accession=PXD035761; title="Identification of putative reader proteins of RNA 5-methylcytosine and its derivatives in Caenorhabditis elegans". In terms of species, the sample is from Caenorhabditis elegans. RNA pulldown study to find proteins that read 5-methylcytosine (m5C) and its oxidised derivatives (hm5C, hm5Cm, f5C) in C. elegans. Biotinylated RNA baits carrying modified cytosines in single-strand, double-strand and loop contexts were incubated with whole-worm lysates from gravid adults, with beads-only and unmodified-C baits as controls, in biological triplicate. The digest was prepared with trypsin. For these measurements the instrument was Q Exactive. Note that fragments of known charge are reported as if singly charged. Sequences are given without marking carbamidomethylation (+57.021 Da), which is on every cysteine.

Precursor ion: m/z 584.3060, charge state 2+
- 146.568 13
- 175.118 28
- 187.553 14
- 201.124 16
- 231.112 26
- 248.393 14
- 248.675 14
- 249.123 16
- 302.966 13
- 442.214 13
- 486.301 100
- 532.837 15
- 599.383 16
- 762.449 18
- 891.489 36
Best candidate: EFEYLPITR
Estimated confidence: very strong
Alternatives: -
Modifications: none
Error: +0.2 ppm
Bonds covered: 5 of 8
Protein: VWFA domain-containing protein (vwa-8, Q19346)
Protein positions: 103-111
Protein's organism: Caenorhabditis elegans
Precursor neutral mass: 1166.597 Da
Matched peaks: 175.118 y1 | 249.123 a2 | 486.301 y4 | 599.383 y5 | 762.449 y6 | 891.489 y7